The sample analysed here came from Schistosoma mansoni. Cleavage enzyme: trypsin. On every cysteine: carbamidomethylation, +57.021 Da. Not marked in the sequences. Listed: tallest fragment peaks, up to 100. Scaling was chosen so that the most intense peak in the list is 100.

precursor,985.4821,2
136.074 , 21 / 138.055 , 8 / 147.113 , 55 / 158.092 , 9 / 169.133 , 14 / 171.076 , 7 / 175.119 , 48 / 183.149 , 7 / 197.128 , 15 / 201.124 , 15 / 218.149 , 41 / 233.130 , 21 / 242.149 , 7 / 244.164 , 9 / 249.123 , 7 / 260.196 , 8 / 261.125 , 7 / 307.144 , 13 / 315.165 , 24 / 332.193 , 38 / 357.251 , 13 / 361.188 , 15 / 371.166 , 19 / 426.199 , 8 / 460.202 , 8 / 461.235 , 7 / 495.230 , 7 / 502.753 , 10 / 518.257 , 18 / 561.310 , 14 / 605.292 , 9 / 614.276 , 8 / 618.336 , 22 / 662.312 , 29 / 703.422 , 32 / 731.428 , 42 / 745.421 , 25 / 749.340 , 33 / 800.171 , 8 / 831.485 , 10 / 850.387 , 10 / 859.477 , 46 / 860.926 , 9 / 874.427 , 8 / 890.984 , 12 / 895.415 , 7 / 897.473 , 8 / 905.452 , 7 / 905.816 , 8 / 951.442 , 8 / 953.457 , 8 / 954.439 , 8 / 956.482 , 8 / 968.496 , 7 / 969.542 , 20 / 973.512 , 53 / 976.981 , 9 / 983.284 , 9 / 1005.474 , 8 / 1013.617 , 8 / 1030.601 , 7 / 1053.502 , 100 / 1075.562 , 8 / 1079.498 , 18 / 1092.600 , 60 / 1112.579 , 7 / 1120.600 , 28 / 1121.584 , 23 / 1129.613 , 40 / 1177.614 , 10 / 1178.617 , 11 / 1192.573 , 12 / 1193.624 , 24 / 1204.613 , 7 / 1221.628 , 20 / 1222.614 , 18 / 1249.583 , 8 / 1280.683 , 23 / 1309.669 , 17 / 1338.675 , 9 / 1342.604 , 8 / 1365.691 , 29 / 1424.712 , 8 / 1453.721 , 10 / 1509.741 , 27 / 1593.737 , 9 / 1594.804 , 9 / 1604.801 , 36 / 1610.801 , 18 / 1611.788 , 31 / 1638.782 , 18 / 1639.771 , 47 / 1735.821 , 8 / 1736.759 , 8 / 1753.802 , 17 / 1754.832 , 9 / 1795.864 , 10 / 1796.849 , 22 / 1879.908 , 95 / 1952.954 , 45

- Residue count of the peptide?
  The peptide is 19 residues long.

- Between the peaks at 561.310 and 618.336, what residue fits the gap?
  Between the peaks lies a gap of 57.026, matching glycine (G), for which the residue mass is 57.021.

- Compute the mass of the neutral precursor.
  (m/z − 1.00728) × 2 = 1968.950 Da.

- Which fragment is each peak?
  147.113,y1
201.124,y2-NH3
218.149,y2
315.165,y3-NH3
332.193,y3
461.235,y4
518.257,y5
561.310,b5
605.292,y6
618.336,b6
662.312,y7
703.422,a7
731.428,b7
749.340,y8
831.485,a8
850.387,y9
859.477,b8
956.482,b9-NH3
973.512,b9
976.981,parent-NH3^2
1092.600,a10
1120.600,b10
1204.613,b11-NH3
1221.628,b11
1365.691,b13
1509.741,b15
1638.782,b16
1735.821,b17-NH3
1795.864,y18-H2O
1796.849,y18-NH3

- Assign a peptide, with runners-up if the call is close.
  RVTGFGLQNFTSGSGENAK
Certainty: high, 90%

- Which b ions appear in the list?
  b5, b6, b7, b8, b9, b10, b11, b13, b15 and b16.

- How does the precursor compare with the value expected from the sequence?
  Error -8.0 ppm vs. calculated m/z 985.4900.